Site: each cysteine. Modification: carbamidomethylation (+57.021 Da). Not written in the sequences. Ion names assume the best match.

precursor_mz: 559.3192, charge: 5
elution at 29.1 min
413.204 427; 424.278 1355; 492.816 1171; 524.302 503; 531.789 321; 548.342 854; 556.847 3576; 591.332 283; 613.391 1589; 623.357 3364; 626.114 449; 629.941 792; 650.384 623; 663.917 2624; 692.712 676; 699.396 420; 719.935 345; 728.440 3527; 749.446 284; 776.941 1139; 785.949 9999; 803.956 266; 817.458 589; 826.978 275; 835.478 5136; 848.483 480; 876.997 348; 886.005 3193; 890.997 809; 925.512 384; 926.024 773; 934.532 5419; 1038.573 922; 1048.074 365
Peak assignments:
y8++: 492.816
y9++ +Q: 556.847
y10++ +I: 613.391
y11++ +T: 663.917
y12++ +E: 728.440
y13++ +D: 785.949
y13+++: 524.302
y14++ +V: 835.478
y15++ +T: 886.005
y16++ +P: 934.532
y16+++: 623.357
b8: 925.512
y9-NH3++: 548.342
y13-H2O++: 776.941
y14-NH3++: 826.978
y15-H2O++: 876.997
y16-NH3++: 926.024
y18-H2O++: 1038.573
int PTVD: 413.204
int PVKVPE: 650.384
Proposed sequence: FQPVKVPEPTVDETIQILKGLRER - 0.90
Modified residues: none | Formula: C126H210N34O37 | Explained intensity: 86% | Bond coverage: 9 of 23 | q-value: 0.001 | Protein's organism: Arabidopsis thaliana | Neutral mass: 2791.560 Da

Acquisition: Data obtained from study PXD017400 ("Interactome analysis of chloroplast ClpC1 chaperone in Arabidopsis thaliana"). Species: Arabidopsis thaliana. Conditions of this sample: material: rosette leaf, StrepTactin affinity eluate. Digestion of the proteins employed trypsin. Data acquired on Q Exactive.